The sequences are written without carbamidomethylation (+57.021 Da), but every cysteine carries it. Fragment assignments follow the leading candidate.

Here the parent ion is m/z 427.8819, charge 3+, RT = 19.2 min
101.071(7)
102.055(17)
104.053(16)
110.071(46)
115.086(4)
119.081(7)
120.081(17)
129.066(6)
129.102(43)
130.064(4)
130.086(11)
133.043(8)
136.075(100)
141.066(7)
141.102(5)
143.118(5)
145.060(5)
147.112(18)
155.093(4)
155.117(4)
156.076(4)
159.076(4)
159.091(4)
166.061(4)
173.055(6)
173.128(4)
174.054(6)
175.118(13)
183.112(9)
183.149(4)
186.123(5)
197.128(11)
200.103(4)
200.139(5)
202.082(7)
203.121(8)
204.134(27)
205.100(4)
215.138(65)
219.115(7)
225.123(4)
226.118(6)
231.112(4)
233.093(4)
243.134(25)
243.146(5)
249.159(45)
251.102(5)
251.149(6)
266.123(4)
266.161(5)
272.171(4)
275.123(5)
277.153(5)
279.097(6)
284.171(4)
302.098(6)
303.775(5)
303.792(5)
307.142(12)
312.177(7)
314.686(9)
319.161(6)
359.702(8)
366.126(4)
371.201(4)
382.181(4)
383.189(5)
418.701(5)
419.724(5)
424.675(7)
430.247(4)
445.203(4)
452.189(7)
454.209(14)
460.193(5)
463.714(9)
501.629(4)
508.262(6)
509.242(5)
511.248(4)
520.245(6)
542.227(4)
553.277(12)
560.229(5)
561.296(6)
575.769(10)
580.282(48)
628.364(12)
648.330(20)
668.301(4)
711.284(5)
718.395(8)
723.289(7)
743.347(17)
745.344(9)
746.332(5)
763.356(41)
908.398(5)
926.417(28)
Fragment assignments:
102.055 → imm. E
129.102 → y1-H2O
130.086 → y1-NH3
136.075 → imm. Y
147.112 → y1
186.123 → y2-H2O
204.134 → y2
215.138 → a2
225.123 → b2-H2O
243.134 → b2
319.161 → y3
366.126 → int. YDS
382.181 → y7++
445.203 → int. DSNK
463.714 → y8++
511.248 → y9-H2O++
561.296 → y5
575.769 → y10-H2O++
648.330 → y6
745.344 → y7-H2O
746.332 → y7-NH3
763.356 → y7
926.417 → y8
Leading candidate: IELYDSNKDGK 0.99
Molecular formula: C55H88N14O21
Error: -0.8 ppm
Protein match: Calbindin-32-like isoform X1 (LOC116306424, A0A6P8J2P9)
Protein positions: 155-165
Precursor neutral mass: 1280.624 Da
Peptide ends: one end was not made by the enzyme
Residues whose order the peaks leave open: I1-E2, N7-K8

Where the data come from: Sample source (organism): Actinia fragacea. Sample conditions: extract: SDT buffer protein extract, trypsin digest. Digested with trypsin. Fragment spectra were generated by HCD and measured on Q Exactive HF.